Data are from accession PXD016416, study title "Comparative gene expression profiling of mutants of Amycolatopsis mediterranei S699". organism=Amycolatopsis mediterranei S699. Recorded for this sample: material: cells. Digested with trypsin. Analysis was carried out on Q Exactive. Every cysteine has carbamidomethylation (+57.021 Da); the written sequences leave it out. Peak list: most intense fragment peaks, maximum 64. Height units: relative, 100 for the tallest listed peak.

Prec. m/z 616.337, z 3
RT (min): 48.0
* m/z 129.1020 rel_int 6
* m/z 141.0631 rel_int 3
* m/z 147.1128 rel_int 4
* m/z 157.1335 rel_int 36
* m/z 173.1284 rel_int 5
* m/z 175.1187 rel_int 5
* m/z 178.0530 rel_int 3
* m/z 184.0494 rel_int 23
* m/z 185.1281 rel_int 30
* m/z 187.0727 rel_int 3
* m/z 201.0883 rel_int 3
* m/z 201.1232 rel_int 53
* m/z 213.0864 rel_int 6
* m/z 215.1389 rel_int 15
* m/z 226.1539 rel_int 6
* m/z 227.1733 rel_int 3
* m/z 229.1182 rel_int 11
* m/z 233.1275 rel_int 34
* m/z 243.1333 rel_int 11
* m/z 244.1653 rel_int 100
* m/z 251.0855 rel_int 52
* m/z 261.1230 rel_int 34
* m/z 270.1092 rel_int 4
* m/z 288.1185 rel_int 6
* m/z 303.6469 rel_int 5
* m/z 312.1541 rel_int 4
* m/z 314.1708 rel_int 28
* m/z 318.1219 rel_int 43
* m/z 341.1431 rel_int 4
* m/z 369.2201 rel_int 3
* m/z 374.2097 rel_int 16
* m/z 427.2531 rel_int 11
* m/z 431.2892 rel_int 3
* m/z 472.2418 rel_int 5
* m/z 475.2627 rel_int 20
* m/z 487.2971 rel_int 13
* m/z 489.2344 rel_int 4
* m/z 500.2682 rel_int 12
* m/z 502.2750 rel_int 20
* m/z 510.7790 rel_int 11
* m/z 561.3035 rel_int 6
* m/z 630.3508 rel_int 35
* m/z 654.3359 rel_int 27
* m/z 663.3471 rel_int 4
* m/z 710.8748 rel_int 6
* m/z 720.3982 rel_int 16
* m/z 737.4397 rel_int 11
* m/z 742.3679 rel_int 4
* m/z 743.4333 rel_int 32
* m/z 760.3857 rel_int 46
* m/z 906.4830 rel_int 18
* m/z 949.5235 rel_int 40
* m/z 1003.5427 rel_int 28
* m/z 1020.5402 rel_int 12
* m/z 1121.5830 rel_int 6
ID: ALEILGETAPDHLLAAGR [99%]
Chemical formula: C81H135N23O26
Calculated monoisotopic mass: 1845.9949 Da
Share of listed intensity explained: 35%
Bonds covered: 11 of 17
From protein: Probable cell division protein WhiA (whiA, A0A9R0NVC2)
Protein positions: 250-267
Species: Amycolatopsis mediterranei
Measured neutral mass: 1845.989 Da
Order not shown by the fragments: A1-L2, G6-E7, P10-D11, H12-L13, A15-G17
Marked peaks: 157.13 [a2+]; 175.12 [y1+]; 185.13 [b2+]; 270.11 [int GET-H2O]; 288.12 [int GET]; 314.17 [b3+]; 369.22 [y7++]; 374.21 [y4+]; 427.25 [b4+]; 475.26 [y9++]; 487.30 [y5+]; 502.28 [y10-NH3++]; 510.78 [y10++]; 561.30 [y11++]; 654.34 [y13++]; 710.87 [y14++]; 737.44 [y7+]; 949.52 [y9+]; 1003.54 [y10-NH3+]; 1020.54 [y10+]